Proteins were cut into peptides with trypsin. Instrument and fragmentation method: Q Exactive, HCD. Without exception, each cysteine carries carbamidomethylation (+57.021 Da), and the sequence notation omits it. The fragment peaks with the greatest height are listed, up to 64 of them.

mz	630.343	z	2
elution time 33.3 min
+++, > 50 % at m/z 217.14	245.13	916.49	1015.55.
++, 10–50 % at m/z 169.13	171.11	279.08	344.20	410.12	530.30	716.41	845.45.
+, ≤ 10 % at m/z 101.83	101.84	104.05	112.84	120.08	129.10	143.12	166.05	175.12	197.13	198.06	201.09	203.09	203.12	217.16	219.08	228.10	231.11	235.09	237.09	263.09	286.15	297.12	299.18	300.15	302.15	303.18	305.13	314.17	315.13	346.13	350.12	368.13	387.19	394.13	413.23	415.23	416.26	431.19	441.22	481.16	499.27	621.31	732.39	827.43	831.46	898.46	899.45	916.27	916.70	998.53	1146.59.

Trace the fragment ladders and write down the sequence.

The precursor at m/z 630.343, charge 2+, has a neutral mass of 1258.671 Da.

y ladder from the C-terminus, baseline water + proton = 19.018:
y1 175.12: +156.10 = R
y2 303.18: +128.06 = Q
y3 416.26: +113.08 = L/I
y4 530.30: +114.04 = N
y6 716.41: +186.11 = maybe S + V; order not shown
y7 845.45: +129.04 = E
y8 916.49: +71.04 = A
y9 1015.55: +99.06 = V
y10 1146.59: +131.04 = M
Going from the last y ion to the whole peptide (MH+): 113.09 = L/I

The b ladder begins at 1.007 (a proton) and is read from the N-terminus:
b2 245.13: +244.12 = maybe F + P, or L/I + M; order not shown
b3 344.20: +99.07 = V
b4 415.23: +71.03 = A

Putting the steps together: LMVAE<gap 186.11>NLQR. This is not a full sequence. Mass does not tell L from I, so L stands for either.

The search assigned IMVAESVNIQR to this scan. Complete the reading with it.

186.11: SV, 186.100 by calculation
Whole peptide: calculated 1258.670 Da, measured 1258.671.

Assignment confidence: 99%
Matched peaks: 104.05 imm. M; 143.12 VA-CO internal; 171.11 VA internal; 175.12 y1; 201.09 AE internal; 203.12 MV-CO internal; 217.14 a2; 231.11 MV internal; 245.13 b2; 286.15 y2-NH3; 300.15 VAE internal; 302.15 MVA internal; 303.18 y2; 344.20 b3; 387.19 VAES internal; 415.23 b4; 416.26 y3; 499.27 y9-H2O²⁺; 530.30 y4; 716.41 y6; 827.43 y7-H2O; 845.45 y7; 898.46 y8-H2O; 899.45 y8-NH3; 916.49 y8; 998.53 y9-NH3; 1015.55 y9; 1146.59 y10